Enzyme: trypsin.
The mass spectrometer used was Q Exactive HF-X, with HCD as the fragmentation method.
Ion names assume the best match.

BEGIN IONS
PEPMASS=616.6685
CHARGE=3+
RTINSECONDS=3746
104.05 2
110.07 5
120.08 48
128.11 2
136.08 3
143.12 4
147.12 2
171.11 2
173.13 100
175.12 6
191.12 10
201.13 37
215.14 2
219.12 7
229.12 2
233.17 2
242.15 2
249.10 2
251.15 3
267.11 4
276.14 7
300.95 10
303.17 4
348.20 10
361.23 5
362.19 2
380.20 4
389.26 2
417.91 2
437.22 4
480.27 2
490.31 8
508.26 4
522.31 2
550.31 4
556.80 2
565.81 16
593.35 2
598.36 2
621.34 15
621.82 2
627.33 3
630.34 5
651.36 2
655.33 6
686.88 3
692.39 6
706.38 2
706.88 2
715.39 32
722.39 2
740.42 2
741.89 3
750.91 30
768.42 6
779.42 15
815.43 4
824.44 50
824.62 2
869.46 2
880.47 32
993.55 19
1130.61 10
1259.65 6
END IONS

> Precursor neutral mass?
The expression (m/z − 1.00728) × 3 evaluates to 1846.984 Da.

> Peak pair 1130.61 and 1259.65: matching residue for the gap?
The match is glutamate (E): gap 129.04, residue mass 129.04.

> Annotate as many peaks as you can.
a2 = 173.13; y15++ = 824.44; imm. F = 120.08; b2 = 201.13; y8 = 880.47; y13++ = 715.39; y14++ = 750.91; y9 = 993.55; y10++ = 565.81; y7 = 779.42; y10 = 1130.61; b3 = 348.20; internal FA-CO = 191.12; y4 = 490.31; internal FA = 219.12; internal FAG = 276.14; y11 = 1259.65; y1 = 175.12; y6 = 692.39; imm. H = 110.07; y11++ = 630.34; internal GIEH = 437.22; internal IEH = 380.20; internal EH = 267.11; y15-H2O++ = 815.43; internal GI-CO = 143.12; internal HL = 251.15; y14-H2O++ = 741.89; y12++ = 686.88; imm. M = 104.05; internal EH-H2O = 249.10; y13-NH3++ = 706.88; y10-H2O++ = 556.80; internal LT = 215.14; y11-NH3++ = 621.82; internal GI = 171.11; internal IEH-H2O = 362.19; y13-H2O++ = 706.38; internal AGI = 242.15

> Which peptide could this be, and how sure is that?
SLFAGIEHLTSAMTTLR
Probability: 0.99
Alternative assignments: none